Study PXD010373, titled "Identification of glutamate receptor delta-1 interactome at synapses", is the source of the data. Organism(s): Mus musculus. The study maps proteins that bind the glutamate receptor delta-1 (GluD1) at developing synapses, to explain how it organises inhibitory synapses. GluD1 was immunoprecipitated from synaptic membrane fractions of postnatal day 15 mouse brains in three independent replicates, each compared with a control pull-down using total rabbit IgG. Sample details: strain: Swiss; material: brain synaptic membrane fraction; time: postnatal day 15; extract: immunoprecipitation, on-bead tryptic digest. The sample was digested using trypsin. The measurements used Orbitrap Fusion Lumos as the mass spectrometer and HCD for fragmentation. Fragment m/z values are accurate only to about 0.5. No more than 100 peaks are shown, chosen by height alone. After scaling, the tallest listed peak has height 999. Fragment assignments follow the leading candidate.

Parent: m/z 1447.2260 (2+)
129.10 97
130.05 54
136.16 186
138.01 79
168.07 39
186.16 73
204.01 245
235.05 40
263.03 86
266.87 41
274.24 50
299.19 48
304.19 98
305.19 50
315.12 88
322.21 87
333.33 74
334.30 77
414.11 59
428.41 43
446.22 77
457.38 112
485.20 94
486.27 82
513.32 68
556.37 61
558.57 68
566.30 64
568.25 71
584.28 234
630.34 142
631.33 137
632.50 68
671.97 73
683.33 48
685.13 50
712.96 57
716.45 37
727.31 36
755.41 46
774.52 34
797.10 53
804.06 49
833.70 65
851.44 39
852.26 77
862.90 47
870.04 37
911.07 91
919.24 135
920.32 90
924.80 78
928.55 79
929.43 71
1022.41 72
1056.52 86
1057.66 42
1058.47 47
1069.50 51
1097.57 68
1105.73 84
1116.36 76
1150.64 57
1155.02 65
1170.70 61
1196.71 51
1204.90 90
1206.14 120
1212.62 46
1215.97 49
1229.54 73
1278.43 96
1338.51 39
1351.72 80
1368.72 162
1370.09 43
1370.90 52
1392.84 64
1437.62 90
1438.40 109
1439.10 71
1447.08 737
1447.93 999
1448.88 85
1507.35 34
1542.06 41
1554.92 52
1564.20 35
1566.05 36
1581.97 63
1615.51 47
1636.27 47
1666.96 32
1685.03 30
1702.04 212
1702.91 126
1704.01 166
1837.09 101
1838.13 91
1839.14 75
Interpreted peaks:
m/z 204.01: y(2) +GK
m/z 333.33: y(3) +E
m/z 446.22: y(4) +L
m/z 630.34: y(6) +AL
m/z 1368.72: y(13)
m/z 1554.92: y(15) +GE
m/z 1837.09: y(18) +PAN
m/z 919.24: y(18)^2+
m/z 1105.73: y(22)^2+
m/z 1155.02: y(23)^2+ +V
m/z 1204.90: y(24)^2+ +V
m/z 322.21: b(3) +ASY
m/z 485.20: b(4) +Y
m/z 584.28: b(5) +V
m/z 683.33: b(6) +V
m/z 1056.52: b(10)
m/z 1338.51: b(13) +PAN
m/z 129.10: y(1)-H2O
m/z 186.16: y(2)-H2O
m/z 727.31: y(7)-H2O
m/z 304.19: b(3)-H2O
m/z 566.30: b(5)-H2O
m/z 1437.62: prec-H2O^2+
m/z 136.16: immonium Y
m/z 1057.66: b(10) isotope
m/z 1838.13: y(18) isotope
Best candidate: ASYYVVSGNDPANGEPSRAVLDALLEGK with an M+1 precursor
Certainty: good
Modifications: none
Chemical formula: C126H198N34O44
Share of listed intensity explained: 28%
Bonds covered: 11 of 27
Source protein: Microtubule-associated protein 1A (Map1a, Q9QYR6)
Organism: Mus musculus
Precursor neutral mass: 2892.437 Da (M+1 peak)
Residues the ladder does not order: A1-Y3, S7-D10, P11-N13, G14-E15, P16-D22, A23-L24, G27-K28